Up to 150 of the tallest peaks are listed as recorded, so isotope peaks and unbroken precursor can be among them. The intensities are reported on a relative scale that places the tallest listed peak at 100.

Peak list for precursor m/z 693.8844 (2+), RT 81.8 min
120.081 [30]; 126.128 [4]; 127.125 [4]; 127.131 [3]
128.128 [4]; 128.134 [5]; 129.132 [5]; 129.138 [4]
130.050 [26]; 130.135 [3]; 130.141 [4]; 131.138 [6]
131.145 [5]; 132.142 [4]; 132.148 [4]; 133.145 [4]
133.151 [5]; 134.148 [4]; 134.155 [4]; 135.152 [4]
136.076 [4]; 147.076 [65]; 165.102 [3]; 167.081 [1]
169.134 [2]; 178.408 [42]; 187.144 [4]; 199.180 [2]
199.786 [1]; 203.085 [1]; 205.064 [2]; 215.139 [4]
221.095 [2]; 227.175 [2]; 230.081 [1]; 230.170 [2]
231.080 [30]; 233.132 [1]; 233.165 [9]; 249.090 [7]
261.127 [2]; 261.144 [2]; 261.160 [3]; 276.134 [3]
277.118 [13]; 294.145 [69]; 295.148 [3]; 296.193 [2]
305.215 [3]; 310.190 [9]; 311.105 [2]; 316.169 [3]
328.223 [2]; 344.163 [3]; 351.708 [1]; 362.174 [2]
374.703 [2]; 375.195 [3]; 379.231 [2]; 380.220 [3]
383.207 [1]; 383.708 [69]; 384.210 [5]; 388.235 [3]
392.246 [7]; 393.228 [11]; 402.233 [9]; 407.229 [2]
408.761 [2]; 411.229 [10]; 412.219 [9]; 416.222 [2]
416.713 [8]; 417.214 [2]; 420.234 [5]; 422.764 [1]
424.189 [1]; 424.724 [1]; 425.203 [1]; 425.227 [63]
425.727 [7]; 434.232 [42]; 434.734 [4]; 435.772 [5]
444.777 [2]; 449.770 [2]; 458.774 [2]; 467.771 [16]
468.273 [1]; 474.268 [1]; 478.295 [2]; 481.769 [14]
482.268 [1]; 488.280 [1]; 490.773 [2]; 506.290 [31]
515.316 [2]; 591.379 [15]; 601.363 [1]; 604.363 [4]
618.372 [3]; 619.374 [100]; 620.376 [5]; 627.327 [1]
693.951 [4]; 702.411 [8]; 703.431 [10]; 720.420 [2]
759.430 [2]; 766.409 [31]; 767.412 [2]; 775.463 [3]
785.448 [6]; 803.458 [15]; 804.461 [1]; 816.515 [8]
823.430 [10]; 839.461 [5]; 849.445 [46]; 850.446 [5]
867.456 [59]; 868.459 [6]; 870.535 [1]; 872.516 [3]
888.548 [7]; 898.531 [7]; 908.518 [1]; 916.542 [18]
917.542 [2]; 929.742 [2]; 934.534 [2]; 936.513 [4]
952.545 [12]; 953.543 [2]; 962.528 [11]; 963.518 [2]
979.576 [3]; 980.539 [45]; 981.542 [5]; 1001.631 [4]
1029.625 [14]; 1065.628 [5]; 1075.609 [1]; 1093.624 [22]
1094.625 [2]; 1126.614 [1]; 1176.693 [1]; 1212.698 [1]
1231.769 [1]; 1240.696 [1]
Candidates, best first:
1) [+304.2071]-SNIM[+15.9949]TLLFQ - 0.99
Elemental formula: C56[13C]7H104N12[15N]2O18S
Bond coverage: 8 of 8
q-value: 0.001
Protein: Transportin-2 (TNPO2, O14787)
Position in protein: 663-671
Observed mass: 1385.754 Da
Cleavage: one end was not made by the enzyme
Ion assignments: 120.08 = Imm-F, 126.13 = tag reporter, 127.13 = tag reporter, 127.13 = tag reporter, 128.13 = tag reporter, 128.13 = tag reporter, 129.13 = tag reporter, 129.14 = tag reporter, 130.14 = tag reporter, 130.14 = tag reporter, 131.14 = tag reporter, 131.15 = tag reporter, 132.14 = tag reporter, 132.15 = tag reporter, 133.15 = tag reporter, 133.15 = tag reporter, 134.15 = tag reporter, 134.16 = tag reporter, 135.15 = tag reporter, 147.08 = y1, 187.14 = int. TL-CO, 199.18 = int. LL-CO, 215.14 = int. TL, 221.10 = int. M[+15.9949]T-CO, 227.18 = int. LL, 231.08 = int. M[+15.9949]T-H2O, 233.13 = int. IM[+15.9949]-CO, 233.17 = int. LF-CO, 249.09 = int. M[+15.9949]T, 261.13 = int. IM[+15.9949], 261.16 = int. LF, 276.13 = y2-H2O, 277.12 = y2-NH3, 294.15 = y2, 295.15 = y2 M+1, 305.22 = intact tag, 328.22 = int. TLL, 344.16 = int. IM[+15.9949]T-H2O, 362.17 = int. IM[+15.9949]T, 392.25 = b1, 407.23 = y3, 478.30 = a2, 488.28 = b2-H2O, 506.29 = b2, 591.38 = a3, 601.36 = b3-H2O, 619.37 = b3, 620.38 = b3 M+1, 702.41 = b4-CH4SO, 766.41 = b4, 767.41 = b4 M+1, 803.46 = b5-CH4SO, 804.46 = b5-CH4SO M+1, 839.46 = a5, 849.45 = b5-H2O, 850.45 = b5-H2O M+1, 867.46 = b5, 868.46 = b5 M+1, 916.54 = b6-CH4SO, 917.54 = b6-CH4SO M+1, 952.55 = a6, 953.54 = a6 M+1, 962.53 = b6-H2O, 963.52 = b6-NH3, 980.54 = b6, 981.54 = b6 M+1, 1029.63 = b7-CH4SO, 1065.63 = a7, 1075.61 = b7-H2O, 1093.62 = b7, 1094.63 = b7 M+1, 1176.69 = b8-CH4SO, 1212.70 = a8, 1240.70 = b8

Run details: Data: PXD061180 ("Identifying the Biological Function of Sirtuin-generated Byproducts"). Derived from Homo sapiens. Protein digestion was performed with trypsin. The mass spectrometer used was Orbitrap Fusion Lumos, with HCD as the fragmentation method.